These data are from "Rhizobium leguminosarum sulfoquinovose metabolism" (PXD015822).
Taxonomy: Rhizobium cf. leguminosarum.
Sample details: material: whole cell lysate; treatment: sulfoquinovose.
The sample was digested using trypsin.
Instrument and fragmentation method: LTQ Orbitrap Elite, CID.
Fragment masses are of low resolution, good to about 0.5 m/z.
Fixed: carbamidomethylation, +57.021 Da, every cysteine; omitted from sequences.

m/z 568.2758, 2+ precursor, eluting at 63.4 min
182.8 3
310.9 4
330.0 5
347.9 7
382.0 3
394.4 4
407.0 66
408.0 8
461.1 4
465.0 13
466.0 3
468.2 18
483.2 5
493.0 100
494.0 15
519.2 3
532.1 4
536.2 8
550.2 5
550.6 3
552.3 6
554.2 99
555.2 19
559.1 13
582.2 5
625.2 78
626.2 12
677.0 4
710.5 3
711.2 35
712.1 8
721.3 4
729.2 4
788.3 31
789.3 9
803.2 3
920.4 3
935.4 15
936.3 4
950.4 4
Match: EAFYAFPYK - 0.99
Mods: none
Formula: C58H74N10O14
Theoretical neutral mass: 1134.5386 Da
Precursor error: -1.4 ppm
Matched intensity: 88%
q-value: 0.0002
Residues whose order the peaks leave open: E1-A2, P7-K9
Marked peaks: 182.8 b2-H2O | 330.0 b3-H2O | 347.9 b3 | 407.0 y3 | 408.0 y3 M+1 | 468.2 y7++ | 483.2 a4 | 493.0 b4-H2O | 494.0 b4-H2O M+1 | 536.2 y4-H2O | 554.2 y4 | 555.2 y4 M+1 | 559.1 p-H2O++ | 582.2 b5 | 625.2 y5 | 626.2 y5 M+1 | 711.2 b6-H2O | 712.1 b6-H2O M+1 | 729.2 b6 | 788.3 y6 | 789.3 y6 M+1 | 935.4 y7 | 936.3 y7 M+1